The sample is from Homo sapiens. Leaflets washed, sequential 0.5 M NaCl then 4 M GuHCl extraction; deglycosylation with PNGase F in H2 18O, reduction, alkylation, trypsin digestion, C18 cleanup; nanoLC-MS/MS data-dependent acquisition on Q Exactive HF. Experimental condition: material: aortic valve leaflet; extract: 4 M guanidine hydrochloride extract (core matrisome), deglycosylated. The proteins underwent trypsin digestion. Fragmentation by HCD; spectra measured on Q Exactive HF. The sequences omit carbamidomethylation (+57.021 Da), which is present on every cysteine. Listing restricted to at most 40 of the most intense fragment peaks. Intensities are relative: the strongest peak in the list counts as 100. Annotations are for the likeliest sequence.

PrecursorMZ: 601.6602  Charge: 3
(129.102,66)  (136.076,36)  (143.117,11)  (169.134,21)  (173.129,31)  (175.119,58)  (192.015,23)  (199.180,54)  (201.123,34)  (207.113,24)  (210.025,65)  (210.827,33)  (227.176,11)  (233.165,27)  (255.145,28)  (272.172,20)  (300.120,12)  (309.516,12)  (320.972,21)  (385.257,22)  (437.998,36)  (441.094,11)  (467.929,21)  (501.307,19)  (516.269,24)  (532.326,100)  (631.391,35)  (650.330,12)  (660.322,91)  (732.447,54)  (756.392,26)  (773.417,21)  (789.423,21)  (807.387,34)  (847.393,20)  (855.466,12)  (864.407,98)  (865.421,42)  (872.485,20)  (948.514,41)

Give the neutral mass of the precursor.
The value is 1801.959 Da, the product of (m/z − 1.00728) and 3.

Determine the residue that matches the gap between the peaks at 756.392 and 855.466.
Peak-to-peak difference 99.074; matches valine (V), residue mass 99.068.

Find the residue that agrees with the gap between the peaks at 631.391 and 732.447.
A difference of 101.056 is observed; it matches threonine (T), residue mass 101.048.

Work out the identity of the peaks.
175.119 -> y1+, 255.145 -> y2-NH3+, 272.172 -> y2+, 385.257 -> y3+, 532.326 -> y4+, 631.391 -> y5+, 732.447 -> y6+, 756.392 -> b8+, 855.466 -> b9+, 948.514 -> y8+

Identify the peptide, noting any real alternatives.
{"N[+0.9840]GKPVTTGVSETVFLPR": 0.90}

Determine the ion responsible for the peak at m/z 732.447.
That peak, m/z 732.447, is y6+: the last 6 residues (TVFLPR), charge 1+.